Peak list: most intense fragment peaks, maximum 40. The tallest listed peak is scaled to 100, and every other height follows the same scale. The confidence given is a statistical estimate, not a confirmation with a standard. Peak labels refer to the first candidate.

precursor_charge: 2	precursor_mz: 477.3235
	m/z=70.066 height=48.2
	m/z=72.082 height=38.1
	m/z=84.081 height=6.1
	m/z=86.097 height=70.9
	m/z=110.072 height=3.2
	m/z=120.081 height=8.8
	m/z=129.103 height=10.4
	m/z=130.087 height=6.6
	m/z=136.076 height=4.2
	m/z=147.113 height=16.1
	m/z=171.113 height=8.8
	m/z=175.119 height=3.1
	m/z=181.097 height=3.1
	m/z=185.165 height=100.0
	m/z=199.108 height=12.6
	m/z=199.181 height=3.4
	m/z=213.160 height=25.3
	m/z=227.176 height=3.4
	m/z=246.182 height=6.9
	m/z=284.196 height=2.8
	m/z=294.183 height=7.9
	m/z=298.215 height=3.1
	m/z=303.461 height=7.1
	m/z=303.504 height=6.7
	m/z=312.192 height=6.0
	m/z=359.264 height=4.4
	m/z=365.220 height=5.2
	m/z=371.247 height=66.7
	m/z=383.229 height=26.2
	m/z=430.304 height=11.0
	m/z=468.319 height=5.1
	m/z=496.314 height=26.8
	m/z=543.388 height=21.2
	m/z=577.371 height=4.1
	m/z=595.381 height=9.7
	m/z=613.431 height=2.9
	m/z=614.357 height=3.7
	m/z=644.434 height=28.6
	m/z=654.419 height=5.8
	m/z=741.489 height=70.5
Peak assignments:
- a2, 185.165
- immonium L/I, 86.097
- y7, 741.489
- y7^2+, 371.247
- immonium P, 70.066
- immonium V, 72.082
- y6, 644.434
- int PTIAL, 496.314
- int PTIA, 383.229
- b2, 213.160
- y5, 543.388
- y1, 147.113
- int PT, 199.108
- y4, 430.304
- y1-H2O, 129.103
- b6, 595.381
- int PT-CO, 171.113
- int IPT-H2O, 294.183
- y2, 246.182
- y1-NH3, 130.087
- immonium K-NH3, 84.081
- int IPT, 312.192
- parent-H2O^2+, 468.319
- y3, 359.264
- b6-H2O, 577.371
- int PT-H2O, 181.097
- int IAL, 298.215
- int ALV, 284.196
Proposed peptide: VIPTIALVK [99%]
Precursor mass error: +0.4 ppm
Cleavages seen: 7 of 8
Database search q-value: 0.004
Species: Drosophila melanogaster
Residues whose order the peaks leave open: V1-I2

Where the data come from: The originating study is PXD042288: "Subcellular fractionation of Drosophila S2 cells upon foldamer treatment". The sample material stems from Drosophila melanogaster. The sample: material: cultured cells; medium: Schneider's Drosophila medium; time: 48 h. The peptides result from digestion with trypsin. Fragment spectra were generated by HCD and measured on Q Exactive HF.